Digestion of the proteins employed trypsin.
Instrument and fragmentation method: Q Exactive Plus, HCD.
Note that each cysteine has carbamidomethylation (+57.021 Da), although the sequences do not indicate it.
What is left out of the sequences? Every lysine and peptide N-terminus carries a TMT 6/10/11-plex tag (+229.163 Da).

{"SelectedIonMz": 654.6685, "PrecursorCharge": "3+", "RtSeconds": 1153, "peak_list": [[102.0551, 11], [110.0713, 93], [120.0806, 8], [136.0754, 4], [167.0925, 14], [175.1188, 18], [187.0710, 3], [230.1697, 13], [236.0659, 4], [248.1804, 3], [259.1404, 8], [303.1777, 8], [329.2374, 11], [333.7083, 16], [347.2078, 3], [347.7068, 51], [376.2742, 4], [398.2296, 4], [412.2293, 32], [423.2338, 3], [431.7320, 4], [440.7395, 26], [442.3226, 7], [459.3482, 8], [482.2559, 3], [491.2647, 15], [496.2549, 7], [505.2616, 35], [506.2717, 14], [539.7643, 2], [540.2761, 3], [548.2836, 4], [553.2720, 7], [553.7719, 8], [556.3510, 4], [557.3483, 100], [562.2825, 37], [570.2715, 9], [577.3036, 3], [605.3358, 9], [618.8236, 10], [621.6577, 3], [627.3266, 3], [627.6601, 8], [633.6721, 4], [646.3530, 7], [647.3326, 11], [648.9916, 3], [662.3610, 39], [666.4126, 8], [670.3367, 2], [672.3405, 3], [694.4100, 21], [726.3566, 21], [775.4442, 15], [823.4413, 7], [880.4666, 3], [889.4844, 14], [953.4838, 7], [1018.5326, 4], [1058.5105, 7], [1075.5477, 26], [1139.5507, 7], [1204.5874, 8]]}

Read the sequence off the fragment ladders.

Precursor m/z 654.6685, charge 3+, neutral mass 1960.984 Da.

y-ion series, C-terminus onward, starting at 19.018 (water plus a proton):
y1 175.1188: +156.1010 = R
y3 423.2338: +248.1150 = a gap, perhaps F + T
y4 570.2715: +147.0377 = M(+15.99)
y ion 726.3566: +156.0851 = a gap, perhaps R, or G + V
y ion 953.4838: +227.1272 = a gap, perhaps A + R, or L/I + N, or Q + V
y ion 1139.5507: +186.0669 = a gap, perhaps W, or A + D, or E + G
From the final y ion to the whole peptide (MH+): 822.44 = an unassigned stretch

With a proton (1.007) as the starting point, the b ladder from the N-terminus reads:
b1 329.2374: +328.2301 = V with the terminal +229.16
b2 442.3226: +113.0852 = L/I
b3 557.3483: +115.0257 = D
b4 694.4100: +137.0617 = H
b5 823.4413: +129.0313 = E
b6 880.4666: +57.0253 = G

Given the precursor mass, the b ion at 880.4666 and the y ion at 953.4838 break bonds that are 129.05 apart: E

Result: VLDHEGE[227.1272][156.0851]M[Oxidation][248.1150]R, incomplete where a mass is shown. L is written for L/I.

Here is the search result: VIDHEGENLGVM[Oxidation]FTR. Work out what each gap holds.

227.1272 Da is NL, whose residues add up to 227.127.
156.0851 Da is GV, whose residues add up to 156.090.
248.1150 Da is FT, whose residues add up to 248.116.
Whole peptide: calculated 1960.988 Da, measured 1960.984.

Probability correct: 99%
Fragment assignments: imm(E) = 102.0551; imm(H) = 110.0713; imm(F) = 120.0806; y1+ = 175.1188; int EG = 187.0710; intact tag = 230.1697; y2-NH3+ = 259.1404; b1+ = 329.2374; b4++ = 347.7068; b5++ = 412.2293; y3+ = 423.2338; b6-H2O++ = 431.7320; b6++ = 440.7395; b2+ = 442.3226; b7-H2O++ = 496.2549; b7++ = 505.2616; y4-CH4SO+ = 506.2717; b8-H2O++ = 553.2720; b8-NH3++ = 553.7719; b3+ = 557.3483; b8++ = 562.2825; y4+ = 570.2715; y5-CH4SO+ = 605.3358; b9++ = 618.8236; b10++ = 647.3326; parent-NH3+++ = 648.9916; y6-CH4SO+ = 662.3610; a4+ = 666.4126; b4+ = 694.4100; y6+ = 726.3566; y7-CH4SO+ = 775.4442; b5+ = 823.4413; b6+ = 880.4666; y8-CH4SO+ = 889.4844; y8+ = 953.4838; y9-CH4SO+ = 1018.5326; y10-CH4SO+ = 1075.5477; y10+ = 1139.5507; y11-CH4SO+ = 1204.5874